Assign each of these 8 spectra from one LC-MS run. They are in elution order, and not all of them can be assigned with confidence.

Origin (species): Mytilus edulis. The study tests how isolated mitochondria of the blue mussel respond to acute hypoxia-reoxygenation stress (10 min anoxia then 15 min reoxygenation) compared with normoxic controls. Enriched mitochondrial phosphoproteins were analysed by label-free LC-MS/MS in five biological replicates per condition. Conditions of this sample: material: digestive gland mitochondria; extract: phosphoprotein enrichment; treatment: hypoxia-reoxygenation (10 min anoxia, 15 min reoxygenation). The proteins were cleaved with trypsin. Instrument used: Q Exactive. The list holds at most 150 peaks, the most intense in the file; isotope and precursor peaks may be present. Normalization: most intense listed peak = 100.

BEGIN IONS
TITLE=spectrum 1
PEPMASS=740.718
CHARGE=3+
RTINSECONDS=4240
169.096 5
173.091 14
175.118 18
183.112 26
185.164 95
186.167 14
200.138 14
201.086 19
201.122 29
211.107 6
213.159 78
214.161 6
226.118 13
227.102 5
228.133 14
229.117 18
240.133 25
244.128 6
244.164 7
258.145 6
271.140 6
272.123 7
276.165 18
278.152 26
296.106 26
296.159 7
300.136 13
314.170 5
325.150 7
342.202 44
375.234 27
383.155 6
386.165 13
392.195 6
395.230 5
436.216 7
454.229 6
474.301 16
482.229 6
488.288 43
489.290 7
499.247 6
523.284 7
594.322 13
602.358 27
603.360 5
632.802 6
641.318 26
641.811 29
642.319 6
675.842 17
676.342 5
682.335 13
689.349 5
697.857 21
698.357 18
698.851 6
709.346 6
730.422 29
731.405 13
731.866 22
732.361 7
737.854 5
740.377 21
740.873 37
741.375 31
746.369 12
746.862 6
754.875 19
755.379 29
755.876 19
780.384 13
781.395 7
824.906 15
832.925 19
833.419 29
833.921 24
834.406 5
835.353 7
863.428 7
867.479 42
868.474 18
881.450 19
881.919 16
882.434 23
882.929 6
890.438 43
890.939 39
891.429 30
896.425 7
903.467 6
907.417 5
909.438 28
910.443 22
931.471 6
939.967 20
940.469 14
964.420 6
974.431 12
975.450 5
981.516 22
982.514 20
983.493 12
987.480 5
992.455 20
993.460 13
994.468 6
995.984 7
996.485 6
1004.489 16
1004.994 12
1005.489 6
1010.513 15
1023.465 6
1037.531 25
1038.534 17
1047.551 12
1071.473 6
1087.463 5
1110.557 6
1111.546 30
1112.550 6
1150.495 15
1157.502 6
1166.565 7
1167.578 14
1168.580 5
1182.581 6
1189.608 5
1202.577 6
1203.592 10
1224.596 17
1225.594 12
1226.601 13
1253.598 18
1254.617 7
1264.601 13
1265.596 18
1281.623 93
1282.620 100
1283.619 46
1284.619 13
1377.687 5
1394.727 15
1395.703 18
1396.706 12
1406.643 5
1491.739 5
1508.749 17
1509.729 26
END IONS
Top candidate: IVEVN[Deamidated]GVNIGNENHQQVVTR [very likely] or IVEVNGVN[Deamidated]IGNENHQQVVTR [long shot]
Same sequence; the site is what is uncertain.
Measured neutral mass: 2219.132 Da; Residues whose order the peaks leave open: I1-V2, G6-V7
Annotated peaks under the best match: 175.118 = y1, 183.112 = internal VT-H2O, 185.164 = a2, 186.167 = a2 isotope, 200.138 = internal NI-CO, 201.122 = internal VT, 211.107 = internal VE-H2O, 213.159 = b2, 214.161 = b2 isotope, 228.133 = internal NI, 229.117 = internal VE, 271.140 = internal GVN, 272.123 = internal VN[Deamidated]G, 276.165 = y2, 342.202 = b3, 375.234 = y3, 386.165 = internal N[Deamidated]GVN, 474.301 = y4, 602.358 = y5, 603.360 = y5 isotope, 632.802 = y11-NH3(2+), 641.318 = y11(2+), 689.349 = y12-NH3(2+), 697.857 = y12(2+), 698.357 = y12(2+) isotope, 730.422 = y6, 746.369 = y13-NH3(2+), 754.875 = y13(2+), 755.379 = y13(2+) isotope, 755.876 = y13(2+) 2nd isotope, 832.925 = y15(2+), 867.479 = y7, 868.474 = y7 isotope, 881.919 = y16-NH3(2+), 890.438 = y16(2+), 890.939 = y16(2+) isotope, 931.471 = y17-NH3(2+), 939.967 = y17(2+), 940.469 = y17(2+) isotope, 981.516 = y8, 982.514 = y8 isotope, 995.984 = y18-NH3(2+), 996.485 = y18-NH3(2+) isotope, 1004.489 = y18(2+), 1004.994 = y18(2+) isotope, 1005.489 = y18(2+) 2nd isotope, 1110.557 = y9, 1224.596 = y10, 1225.594 = y10 isotope, 1226.601 = y10 2nd isotope, 1264.601 = y11-NH3, 1265.596 = y11-NH3 isotope, 1281.623 = y11, 1282.620 = y11 isotope, 1283.619 = y11 2nd isotope, 1284.619 = y11 3rd isotope, 1377.687 = y12-NH3, 1394.727 = y12, 1491.739 = y13-NH3, 1508.749 = y13

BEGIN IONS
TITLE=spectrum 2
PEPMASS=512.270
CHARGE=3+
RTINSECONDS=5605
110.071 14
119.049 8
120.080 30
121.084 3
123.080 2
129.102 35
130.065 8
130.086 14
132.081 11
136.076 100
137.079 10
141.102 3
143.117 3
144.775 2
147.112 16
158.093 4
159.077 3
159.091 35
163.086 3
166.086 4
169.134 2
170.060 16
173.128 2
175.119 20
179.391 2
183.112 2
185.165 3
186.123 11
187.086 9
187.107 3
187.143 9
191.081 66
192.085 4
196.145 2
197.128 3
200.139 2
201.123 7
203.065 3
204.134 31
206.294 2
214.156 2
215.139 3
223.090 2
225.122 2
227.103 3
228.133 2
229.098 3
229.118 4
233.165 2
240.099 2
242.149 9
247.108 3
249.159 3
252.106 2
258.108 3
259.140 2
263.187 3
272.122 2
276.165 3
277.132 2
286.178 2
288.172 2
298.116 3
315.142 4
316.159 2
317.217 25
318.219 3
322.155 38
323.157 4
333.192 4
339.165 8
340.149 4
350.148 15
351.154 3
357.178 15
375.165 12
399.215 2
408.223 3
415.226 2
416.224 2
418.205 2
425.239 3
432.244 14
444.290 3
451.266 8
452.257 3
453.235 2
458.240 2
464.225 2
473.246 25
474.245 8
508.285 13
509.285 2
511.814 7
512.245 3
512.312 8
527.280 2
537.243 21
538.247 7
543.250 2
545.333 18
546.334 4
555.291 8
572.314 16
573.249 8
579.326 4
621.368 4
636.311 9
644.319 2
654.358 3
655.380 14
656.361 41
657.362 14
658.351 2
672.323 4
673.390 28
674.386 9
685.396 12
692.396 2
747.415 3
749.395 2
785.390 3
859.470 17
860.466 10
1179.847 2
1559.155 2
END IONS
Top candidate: SDIQEVILVGGM[Oxidation]TR isolated at M+1 [likely]
Measured neutral mass: 1533.788 Da (M+1 peak)
Annotated peaks: 158.093 = y1-NH3, 175.119 = y1, 203.065 = b2, 259.140 = y2-NH3, 276.165 = y2, 416.224 = y4-CH4SO, 473.246 = y5-CH4SO, 474.245 = y5-CH4SO isotope, 537.243 = y5, 538.247 = y5 isotope, 572.314 = y6-CH4SO, 573.249 = b5, 636.311 = y6, 644.319 = a6, 672.323 = b6, 685.396 = y7-CH4SO, 749.395 = y7, 785.390 = b7

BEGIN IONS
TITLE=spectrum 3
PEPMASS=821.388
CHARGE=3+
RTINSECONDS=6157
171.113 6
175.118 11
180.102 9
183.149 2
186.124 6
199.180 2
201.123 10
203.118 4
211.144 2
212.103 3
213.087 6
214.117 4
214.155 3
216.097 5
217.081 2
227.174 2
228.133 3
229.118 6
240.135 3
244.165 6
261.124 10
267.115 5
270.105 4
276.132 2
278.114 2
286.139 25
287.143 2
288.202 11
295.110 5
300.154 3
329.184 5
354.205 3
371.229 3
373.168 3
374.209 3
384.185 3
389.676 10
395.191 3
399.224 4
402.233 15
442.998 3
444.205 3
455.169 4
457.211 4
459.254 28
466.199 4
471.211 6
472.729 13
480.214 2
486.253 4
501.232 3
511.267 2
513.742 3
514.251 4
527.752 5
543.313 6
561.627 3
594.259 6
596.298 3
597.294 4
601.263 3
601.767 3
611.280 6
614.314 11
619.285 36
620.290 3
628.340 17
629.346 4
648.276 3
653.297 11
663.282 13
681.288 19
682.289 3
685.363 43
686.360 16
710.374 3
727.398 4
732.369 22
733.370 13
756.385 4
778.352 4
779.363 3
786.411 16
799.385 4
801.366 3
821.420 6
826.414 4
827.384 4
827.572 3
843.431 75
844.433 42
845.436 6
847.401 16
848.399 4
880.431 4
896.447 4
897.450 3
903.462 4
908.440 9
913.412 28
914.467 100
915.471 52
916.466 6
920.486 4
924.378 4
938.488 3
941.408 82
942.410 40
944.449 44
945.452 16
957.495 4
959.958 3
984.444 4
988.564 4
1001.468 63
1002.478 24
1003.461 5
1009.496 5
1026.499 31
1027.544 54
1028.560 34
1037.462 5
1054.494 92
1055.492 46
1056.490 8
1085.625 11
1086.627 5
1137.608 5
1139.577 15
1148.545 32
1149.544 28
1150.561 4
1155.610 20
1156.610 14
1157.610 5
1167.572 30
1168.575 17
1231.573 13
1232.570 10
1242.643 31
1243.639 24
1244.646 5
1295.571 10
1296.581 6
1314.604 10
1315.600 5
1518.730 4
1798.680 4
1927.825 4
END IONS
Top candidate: NLH[Carbamidomethyl]GDSPYLIM[Oxidation]FGPDIC[Carbamidomethyl]GPGTK [likely]
Measured neutral mass: 2461.142 Da
Annotated peaks: 199.180 = internal LI-CO, 201.123 = internal DI-CO, 212.103 = internal GPG, 213.087 = internal PD, 227.174 = internal LI, 228.133 = b2, 229.118 = internal DI, 261.124 = internal PY, 267.115 = internal M[Oxidation]F-CO, 295.110 = internal M[Oxidation]F, 374.209 = internal PYL, 389.676 = b7(2+), 402.233 = y4, 459.254 = y5, 471.211 = b8(2+), 472.729 = y9(2+), 501.232 = y10(2+), 527.752 = b9(2+), 594.259 = b5, 601.263 = y6-H2O, 619.285 = y6, 620.290 = y6 isotope, 653.297 = a6, 663.282 = b6-H2O, 681.288 = b6, 682.289 = b6 isotope, 732.369 = y7, 733.370 = y7 isotope, 778.352 = b7, 799.385 = b14-H2O(2+), 847.401 = y8, 848.399 = y8 isotope, 913.412 = b16-H2O(2+), 924.378 = b8-NH3, 941.408 = b8, 942.410 = b8 isotope, 944.449 = y9, 945.452 = y9 isotope, 984.444 = y10-NH3, 1001.468 = y10, 1002.478 = y10 isotope, 1026.499 = a9, 1037.462 = b9-NH3, 1054.494 = b9, 1055.492 = b9 isotope, 1056.490 = b9 2nd isotope, 1139.577 = a10, 1148.545 = y11, 1149.544 = y11 isotope, 1167.572 = b10, 1168.575 = b10 isotope, 1231.573 = prec(2+), 1295.571 = y12, 1296.581 = y12 isotope, 1314.604 = b11, 1315.600 = b11 isotope

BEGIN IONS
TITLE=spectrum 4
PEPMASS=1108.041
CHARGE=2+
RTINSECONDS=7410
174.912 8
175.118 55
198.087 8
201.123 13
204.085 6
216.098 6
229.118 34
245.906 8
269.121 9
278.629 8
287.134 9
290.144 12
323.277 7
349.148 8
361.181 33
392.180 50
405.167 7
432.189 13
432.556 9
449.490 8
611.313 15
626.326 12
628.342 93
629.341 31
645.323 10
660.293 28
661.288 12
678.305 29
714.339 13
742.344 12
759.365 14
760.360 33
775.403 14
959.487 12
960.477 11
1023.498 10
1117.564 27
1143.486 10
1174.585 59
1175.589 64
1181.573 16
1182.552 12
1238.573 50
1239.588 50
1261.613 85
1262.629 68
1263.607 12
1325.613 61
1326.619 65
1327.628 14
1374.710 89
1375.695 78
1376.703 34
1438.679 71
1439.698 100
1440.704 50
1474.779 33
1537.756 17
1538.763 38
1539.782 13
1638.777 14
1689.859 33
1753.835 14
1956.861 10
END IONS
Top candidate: unknown
Measured neutral mass: 2214.067 Da

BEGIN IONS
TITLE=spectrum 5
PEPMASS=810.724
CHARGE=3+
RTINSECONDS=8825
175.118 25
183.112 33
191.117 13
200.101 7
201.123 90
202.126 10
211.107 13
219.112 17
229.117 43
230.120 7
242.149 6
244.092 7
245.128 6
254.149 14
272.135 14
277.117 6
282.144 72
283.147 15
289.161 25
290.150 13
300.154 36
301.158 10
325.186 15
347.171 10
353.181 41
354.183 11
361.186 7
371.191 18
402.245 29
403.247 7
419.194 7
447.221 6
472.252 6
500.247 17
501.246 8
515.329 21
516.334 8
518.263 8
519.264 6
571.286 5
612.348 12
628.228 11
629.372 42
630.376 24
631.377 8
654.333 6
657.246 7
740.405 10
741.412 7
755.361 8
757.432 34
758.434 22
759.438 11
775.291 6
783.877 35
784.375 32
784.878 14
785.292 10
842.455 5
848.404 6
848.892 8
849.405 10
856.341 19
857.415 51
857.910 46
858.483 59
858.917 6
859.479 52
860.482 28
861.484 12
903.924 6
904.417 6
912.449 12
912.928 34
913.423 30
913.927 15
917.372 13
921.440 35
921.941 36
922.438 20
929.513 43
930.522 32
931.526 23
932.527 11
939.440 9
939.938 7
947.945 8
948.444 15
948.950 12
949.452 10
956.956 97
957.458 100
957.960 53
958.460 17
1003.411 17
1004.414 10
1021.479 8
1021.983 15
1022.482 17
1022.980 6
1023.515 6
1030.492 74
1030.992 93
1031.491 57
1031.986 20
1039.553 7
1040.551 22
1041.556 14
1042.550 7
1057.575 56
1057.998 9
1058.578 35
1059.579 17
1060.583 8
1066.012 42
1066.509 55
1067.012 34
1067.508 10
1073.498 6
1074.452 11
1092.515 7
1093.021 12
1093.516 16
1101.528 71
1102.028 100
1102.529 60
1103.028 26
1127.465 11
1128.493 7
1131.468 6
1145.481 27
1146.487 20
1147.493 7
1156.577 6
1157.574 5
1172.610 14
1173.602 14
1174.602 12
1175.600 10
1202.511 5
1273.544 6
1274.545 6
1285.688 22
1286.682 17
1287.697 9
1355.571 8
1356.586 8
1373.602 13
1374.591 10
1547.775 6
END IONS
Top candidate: EVAAFAQFGSDLDQATQNLLNR + a sodium ion in place of a proton (+21.982 Da) (site open) [very likely]
Measured neutral mass: 2429.150 Da
Annotated peaks: 175.118 = y1, 191.117 = internal AF-CO, 200.101 = internal AQ, 201.123 = a2, 202.126 = a2 isotope, 211.107 = b2-H2O, 219.112 = internal AF, 229.117 = b2, 230.120 = b2 isotope, 242.149 = internal VAA, 244.092 = internal DQ, 272.135 = y2-NH3, 282.144 = b3-H2O, 283.147 = b3-H2O isotope, 289.161 = y2, 290.150 = internal AAF, 300.154 = b3, 301.158 = b3 isotope, 347.171 = internal FAQ, 353.181 = b4-H2O, 354.183 = b4-H2O isotope, 361.186 = internal AAFA, 371.191 = b4, 402.245 = y3, 403.247 = y3 isotope, 500.247 = b5-H2O, 501.246 = b5-H2O isotope, 515.329 = y4, 516.334 = y4 isotope, 518.263 = b5, 571.286 = b6-H2O, 612.348 = y5-NH3, 629.372 = y5, 630.376 = y5 isotope, 631.377 = y5 2nd isotope, 740.405 = y6-NH3, 741.412 = y6-NH3 isotope, 755.361 = y13(2+), 757.432 = y6, 758.434 = y6 isotope, 759.438 = y6 2nd isotope, 783.877 = y14(2+), 784.375 = y14(2+) isotope, 784.878 = y14(2+) 2nd isotope, 848.404 = y15-H2O(2+), 848.892 = y15-NH3(2+), 857.415 = y15(2+), 857.910 = y15(2+) isotope, 858.483 = y7, 859.479 = y7 isotope, 860.482 = y7 2nd isotope, 861.484 = y7 3rd isotope, 912.928 = y16-NH3(2+), 913.423 = y16-NH3(2+) isotope, 913.927 = y16-NH3(2+) 2nd isotope, 921.440 = b9, 922.438 = b9 isotope, 929.513 = y8, 930.522 = y8 isotope, 931.526 = y8 2nd isotope, 932.527 = y8 3rd isotope, 947.945 = y17-H2O(2+), 948.444 = y17-NH3(2+), 948.950 = y17-NH3(2+) isotope, 949.452 = y17-NH3(2+) 2nd isotope, 956.956 = y17(2+), 957.458 = y17(2+) isotope, 957.960 = y17(2+) 2nd isotope, 958.460 = y17(2+) 3rd isotope, 1021.479 = y18-H2O(2+), 1021.983 = y18-NH3(2+), 1022.482 = y18-NH3(2+) isotope, 1022.980 = y18-NH3(2+) 2nd isotope, 1030.492 = y18(2+), 1030.992 = y18(2+) isotope, 1031.491 = y18(2+) 2nd isotope, 1031.986 = y18(2+) 3rd isotope, 1039.553 = y9-H2O, 1040.551 = y9-NH3, 1041.556 = y9-NH3 isotope, 1042.550 = y9-NH3 2nd isotope, 1057.575 = y9, 1058.578 = y9 isotope, 1059.579 = y9 2nd isotope, 1060.583 = y9 3rd isotope, 1066.012 = y19(2+), 1066.509 = y19(2+) isotope, 1067.012 = y19(2+) 2nd isotope, 1067.508 = y19(2+) 3rd isotope, 1092.515 = y20-H2O(2+), 1093.021 = y20-NH3(2+), 1093.516 = y20-NH3(2+) isotope, 1101.528 = y20(2+), 1102.028 = y20(2+) isotope, 1102.529 = y20(2+) 2nd isotope, 1103.028 = y20(2+) 3rd isotope, 1127.465 = b11-H2O, 1145.481 = b11, 1146.487 = b11 isotope, 1147.493 = b11 2nd isotope, 1172.610 = y10, 1285.688 = y11, 1286.682 = y11 isotope, 1287.697 = y11 2nd isotope, 1355.571 = b13-H2O, 1356.586 = b13-NH3, 1373.602 = b13

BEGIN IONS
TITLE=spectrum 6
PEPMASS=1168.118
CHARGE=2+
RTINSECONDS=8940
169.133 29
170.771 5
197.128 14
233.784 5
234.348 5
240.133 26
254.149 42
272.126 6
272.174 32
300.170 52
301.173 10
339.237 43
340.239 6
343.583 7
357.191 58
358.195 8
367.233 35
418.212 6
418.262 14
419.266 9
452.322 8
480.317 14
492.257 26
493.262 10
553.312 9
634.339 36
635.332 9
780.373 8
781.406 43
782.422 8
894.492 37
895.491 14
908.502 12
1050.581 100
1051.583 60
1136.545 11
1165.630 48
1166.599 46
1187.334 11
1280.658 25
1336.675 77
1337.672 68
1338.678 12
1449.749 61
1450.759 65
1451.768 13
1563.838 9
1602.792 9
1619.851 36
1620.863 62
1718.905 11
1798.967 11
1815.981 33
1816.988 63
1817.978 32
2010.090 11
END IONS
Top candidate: LWGYPVGILGNN[Deamidated]GVLFSESALK [very likely] or LWGYPVGILGN[Deamidated]NGVLFSESALK [long shot]
Same sequence; the site is what is uncertain.
Measured neutral mass: 2334.221 Da; Residues whose order the peaks leave open: L1-W2, G7-I8, G10-N12, G13-V14, S17-E18, S19-K22
Annotated peaks under the best match: 169.133 = internal PV-CO, 197.128 = internal PV, 254.149 = internal PVG, 272.126 = internal N[Deamidated]GV, 272.174 = a2, 300.170 = b2, 301.173 = b2 isotope, 357.191 = b3, 358.195 = b3 isotope, 367.233 = internal PVGI, 418.262 = y4, 419.266 = y4 isotope, 480.317 = internal PVGIL, 634.339 = y6, 781.406 = y7, 894.492 = y8, 895.491 = y8 isotope, 908.502 = y18(2+), 1050.581 = y10, 1051.583 = y10 isotope, 1336.675 = y13, 1337.672 = y13 isotope, 1338.678 = y13 2nd isotope, 1449.749 = y14, 1450.759 = y14 isotope, 1451.768 = y14 2nd isotope, 1619.851 = y16, 1620.863 = y16 isotope, 1718.905 = y17, 1798.967 = y18-NH3, 1815.981 = y18, 1816.988 = y18 isotope, 1817.978 = y18 2nd isotope

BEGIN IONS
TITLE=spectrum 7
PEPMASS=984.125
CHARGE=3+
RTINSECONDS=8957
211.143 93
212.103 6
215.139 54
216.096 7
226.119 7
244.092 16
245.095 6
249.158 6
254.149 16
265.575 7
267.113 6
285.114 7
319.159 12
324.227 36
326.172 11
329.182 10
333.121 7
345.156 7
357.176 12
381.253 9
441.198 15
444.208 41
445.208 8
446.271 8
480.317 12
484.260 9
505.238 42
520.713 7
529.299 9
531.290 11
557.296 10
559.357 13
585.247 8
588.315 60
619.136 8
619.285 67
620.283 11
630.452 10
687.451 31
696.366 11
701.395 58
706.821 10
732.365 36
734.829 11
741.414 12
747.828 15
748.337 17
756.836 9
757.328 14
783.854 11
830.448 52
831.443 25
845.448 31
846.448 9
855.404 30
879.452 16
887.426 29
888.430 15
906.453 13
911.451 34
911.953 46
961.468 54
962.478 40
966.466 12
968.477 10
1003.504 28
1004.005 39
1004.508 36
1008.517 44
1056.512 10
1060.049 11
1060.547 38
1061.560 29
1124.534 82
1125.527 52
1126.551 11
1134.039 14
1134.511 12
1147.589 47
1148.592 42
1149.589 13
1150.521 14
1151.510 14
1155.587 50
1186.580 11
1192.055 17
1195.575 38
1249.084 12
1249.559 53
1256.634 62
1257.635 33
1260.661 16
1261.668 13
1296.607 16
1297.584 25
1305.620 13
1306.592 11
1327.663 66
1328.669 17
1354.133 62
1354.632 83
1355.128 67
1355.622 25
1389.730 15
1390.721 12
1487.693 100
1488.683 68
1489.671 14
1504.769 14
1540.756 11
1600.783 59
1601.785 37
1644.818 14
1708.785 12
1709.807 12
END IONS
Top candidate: EIPLDDNFREYFN[Deamidated]TAYMELGGLGER [toss-up] or EIPLDDN[Deamidated]FREYFNTAYMELGGLGER [long shot] or EIPLDDNFREYFNTAYMELGGLGER isolated at M+1 [long shot]
Measured neutral mass: 2949.353 Da
Annotated peaks under the best match: 215.139 = a2, 324.227 = internal IPL, 326.172 = internal PLD, 357.176 = internal ELGG, 441.198 = internal PLDD, 531.290 = y5, 588.315 = y6, 701.395 = y7, 830.448 = y8, 961.468 = y9, 962.478 = y9 isotope, 1124.534 = y10, 1125.527 = y10 isotope, 1134.511 = y19(2+), 1192.055 = y20(2+), 1195.575 = y11, 1249.559 = y21(2+), 1296.607 = y12, 1297.584 = y22-NH3(2+)

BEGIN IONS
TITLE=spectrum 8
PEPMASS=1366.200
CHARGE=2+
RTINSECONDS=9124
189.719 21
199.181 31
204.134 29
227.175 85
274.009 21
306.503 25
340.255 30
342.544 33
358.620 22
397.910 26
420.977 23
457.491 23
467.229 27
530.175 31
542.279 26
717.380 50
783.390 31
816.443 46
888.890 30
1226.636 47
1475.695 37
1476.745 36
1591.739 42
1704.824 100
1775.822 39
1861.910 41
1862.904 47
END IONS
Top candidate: ILLLDEATSALDSESENIVQEALEK isolated at M+1 [very likely] or ILLLDEATSALDSESEN[Deamidated]IVQEALEK [long shot]
A deamidated peptide is hard to tell from a heavier isotope of the unmodified one.
Measured neutral mass: 2730.385 Da (M+1 peak); Residues whose order the peaks leave open: L4-T8, S9-D12, S13-I18, Q20-K25
Annotated peaks under the best match: 199.181 = a2, 227.175 = b2, 340.255 = b3, 717.380 = y6, 816.443 = y7, 1475.695 = y13, 1861.910 = y17, 1862.904 = y17 isotope